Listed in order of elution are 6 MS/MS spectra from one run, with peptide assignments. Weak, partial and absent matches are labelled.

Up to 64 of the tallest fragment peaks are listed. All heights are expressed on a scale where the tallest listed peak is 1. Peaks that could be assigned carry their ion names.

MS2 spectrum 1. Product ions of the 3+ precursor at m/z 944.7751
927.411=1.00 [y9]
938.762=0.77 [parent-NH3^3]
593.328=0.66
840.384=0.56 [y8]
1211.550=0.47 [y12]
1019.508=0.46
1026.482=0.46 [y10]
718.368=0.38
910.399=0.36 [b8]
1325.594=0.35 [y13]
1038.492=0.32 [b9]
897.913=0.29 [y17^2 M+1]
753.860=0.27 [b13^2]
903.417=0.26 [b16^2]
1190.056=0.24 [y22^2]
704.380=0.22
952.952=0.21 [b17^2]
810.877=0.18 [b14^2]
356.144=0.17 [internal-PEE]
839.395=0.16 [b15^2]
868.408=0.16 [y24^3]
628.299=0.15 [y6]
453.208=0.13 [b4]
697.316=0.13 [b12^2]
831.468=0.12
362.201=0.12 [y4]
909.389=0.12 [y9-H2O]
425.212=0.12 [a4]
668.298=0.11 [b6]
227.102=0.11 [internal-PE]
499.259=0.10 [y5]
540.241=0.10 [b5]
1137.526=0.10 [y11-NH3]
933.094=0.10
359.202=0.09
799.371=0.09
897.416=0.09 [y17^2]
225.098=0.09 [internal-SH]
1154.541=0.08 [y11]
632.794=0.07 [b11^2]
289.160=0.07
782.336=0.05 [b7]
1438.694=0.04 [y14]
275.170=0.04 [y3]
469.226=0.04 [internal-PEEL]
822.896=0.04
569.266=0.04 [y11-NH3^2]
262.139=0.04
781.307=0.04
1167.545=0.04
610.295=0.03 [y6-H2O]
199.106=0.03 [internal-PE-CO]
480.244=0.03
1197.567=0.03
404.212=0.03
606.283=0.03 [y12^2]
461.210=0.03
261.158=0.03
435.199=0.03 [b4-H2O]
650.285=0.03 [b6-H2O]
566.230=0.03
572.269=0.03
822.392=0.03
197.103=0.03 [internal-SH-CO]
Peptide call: LDSHSQNQKPEELNGQVSPDEHSGAK isolated at M+1 - 0.99
Measured neutral mass: 2831.303 Da (M+1 peak) | Order taken from the database: L1-D2, S3-H4, P10-E11, P19-D20, G24-K26

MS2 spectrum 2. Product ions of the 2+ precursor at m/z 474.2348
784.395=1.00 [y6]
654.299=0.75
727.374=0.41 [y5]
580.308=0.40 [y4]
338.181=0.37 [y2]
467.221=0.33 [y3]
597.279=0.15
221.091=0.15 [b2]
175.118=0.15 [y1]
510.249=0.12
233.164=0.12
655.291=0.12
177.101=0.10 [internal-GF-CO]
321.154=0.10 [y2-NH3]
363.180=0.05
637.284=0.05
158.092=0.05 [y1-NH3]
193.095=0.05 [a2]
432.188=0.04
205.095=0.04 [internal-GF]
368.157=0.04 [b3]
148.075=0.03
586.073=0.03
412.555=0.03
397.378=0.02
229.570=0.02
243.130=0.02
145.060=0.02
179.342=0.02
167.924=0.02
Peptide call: YGFIEYR - 0.99
Measured neutral mass: 946.455 Da | Order taken from the database: none

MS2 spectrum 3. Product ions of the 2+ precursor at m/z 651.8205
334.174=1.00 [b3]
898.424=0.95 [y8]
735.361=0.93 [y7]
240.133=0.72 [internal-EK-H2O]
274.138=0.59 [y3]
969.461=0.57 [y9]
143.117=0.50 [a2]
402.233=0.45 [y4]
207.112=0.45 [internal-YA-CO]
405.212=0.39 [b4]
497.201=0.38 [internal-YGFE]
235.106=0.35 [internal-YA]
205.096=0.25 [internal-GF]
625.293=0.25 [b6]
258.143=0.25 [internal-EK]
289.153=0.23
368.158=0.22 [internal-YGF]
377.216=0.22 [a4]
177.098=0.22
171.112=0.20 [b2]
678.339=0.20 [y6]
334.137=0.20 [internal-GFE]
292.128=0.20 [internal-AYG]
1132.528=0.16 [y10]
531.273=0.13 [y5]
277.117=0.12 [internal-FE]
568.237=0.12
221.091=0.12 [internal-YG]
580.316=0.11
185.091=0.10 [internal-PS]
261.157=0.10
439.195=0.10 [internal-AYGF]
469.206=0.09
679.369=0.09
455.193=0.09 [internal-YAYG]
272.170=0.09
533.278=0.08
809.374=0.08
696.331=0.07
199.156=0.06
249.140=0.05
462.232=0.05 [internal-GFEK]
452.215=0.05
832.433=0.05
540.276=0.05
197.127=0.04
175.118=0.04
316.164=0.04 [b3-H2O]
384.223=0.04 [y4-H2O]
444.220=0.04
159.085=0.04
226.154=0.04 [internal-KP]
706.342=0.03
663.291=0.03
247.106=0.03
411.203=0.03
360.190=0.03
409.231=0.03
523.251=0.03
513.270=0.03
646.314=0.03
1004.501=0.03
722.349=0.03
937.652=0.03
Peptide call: GIYAYGFEKPSA - 0.99
Measured neutral mass: 1301.626 Da | Order taken from the database: G1-I2, P10-A12

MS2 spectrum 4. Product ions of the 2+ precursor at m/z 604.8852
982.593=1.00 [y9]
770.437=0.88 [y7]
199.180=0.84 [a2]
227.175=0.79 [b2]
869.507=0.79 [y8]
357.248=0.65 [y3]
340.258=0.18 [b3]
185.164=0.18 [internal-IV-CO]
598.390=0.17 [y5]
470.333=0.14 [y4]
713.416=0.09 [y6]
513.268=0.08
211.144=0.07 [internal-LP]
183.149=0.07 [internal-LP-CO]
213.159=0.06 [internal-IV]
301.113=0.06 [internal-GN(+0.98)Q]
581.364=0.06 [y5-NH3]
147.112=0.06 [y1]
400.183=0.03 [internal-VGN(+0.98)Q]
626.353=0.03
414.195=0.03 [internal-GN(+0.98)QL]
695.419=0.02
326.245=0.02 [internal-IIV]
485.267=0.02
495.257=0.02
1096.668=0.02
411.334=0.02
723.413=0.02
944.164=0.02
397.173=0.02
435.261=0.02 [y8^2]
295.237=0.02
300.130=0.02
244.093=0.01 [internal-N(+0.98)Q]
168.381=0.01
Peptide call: IIIVGN(+0.98)QLPIK - 0.99
Protein match: Alpha,alpha-trehalose-phosphate synthase [UDP-forming] 5 (TPS5, O23617) | Residues: 62-72 | Measured neutral mass: 1207.756 Da | Order taken from the database: P9-I10

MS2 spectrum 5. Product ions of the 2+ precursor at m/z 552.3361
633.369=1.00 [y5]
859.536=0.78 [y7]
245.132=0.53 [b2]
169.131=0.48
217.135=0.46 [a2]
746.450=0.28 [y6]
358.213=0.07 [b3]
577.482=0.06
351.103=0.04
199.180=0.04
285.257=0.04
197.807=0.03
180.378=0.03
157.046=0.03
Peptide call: LMILPTFLR - 0.80
Measured neutral mass: 1102.658 Da

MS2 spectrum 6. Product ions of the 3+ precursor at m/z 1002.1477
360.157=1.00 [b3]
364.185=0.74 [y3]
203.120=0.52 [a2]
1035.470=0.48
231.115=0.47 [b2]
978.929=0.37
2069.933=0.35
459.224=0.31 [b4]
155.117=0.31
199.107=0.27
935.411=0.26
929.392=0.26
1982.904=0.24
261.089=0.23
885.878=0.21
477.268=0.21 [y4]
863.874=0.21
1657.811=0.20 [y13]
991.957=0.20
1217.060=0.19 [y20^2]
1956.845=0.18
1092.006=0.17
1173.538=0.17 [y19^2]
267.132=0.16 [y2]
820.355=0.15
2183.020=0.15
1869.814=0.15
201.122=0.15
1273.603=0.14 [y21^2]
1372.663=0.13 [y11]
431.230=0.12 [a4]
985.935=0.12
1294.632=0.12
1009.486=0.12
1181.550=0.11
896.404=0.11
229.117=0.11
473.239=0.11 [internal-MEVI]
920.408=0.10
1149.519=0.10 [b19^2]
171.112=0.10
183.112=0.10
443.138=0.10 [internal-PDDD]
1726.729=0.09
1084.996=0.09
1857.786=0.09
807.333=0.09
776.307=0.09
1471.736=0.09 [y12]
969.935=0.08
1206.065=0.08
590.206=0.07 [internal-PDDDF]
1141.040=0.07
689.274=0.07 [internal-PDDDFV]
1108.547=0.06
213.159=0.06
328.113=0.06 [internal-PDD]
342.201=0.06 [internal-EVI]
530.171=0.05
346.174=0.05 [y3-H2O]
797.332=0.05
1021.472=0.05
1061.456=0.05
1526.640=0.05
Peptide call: VMEVISPDDDFVWVHDYHLMVLPTF - 0.99
Protein match: Alpha,alpha-trehalose-phosphate synthase [UDP-forming] 5 (TPS5, O23617) | Residues: 191-215 | Measured neutral mass: 3003.421 Da | Order taken from the database: V1-M2, P7-V12, H15-L19, M20-V21, T24-F25

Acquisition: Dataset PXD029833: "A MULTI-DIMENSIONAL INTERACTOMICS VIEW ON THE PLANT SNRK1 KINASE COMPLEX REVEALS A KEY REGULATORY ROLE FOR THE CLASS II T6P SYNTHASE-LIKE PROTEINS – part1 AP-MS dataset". The material is from Arabidopsis thaliana. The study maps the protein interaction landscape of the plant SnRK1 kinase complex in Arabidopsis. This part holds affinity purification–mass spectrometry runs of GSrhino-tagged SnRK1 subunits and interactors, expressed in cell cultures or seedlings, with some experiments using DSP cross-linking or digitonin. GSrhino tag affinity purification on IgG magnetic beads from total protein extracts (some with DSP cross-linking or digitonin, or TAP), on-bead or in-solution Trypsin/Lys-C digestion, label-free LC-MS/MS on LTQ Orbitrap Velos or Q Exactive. Enzymatic digestion was performed using trypsin.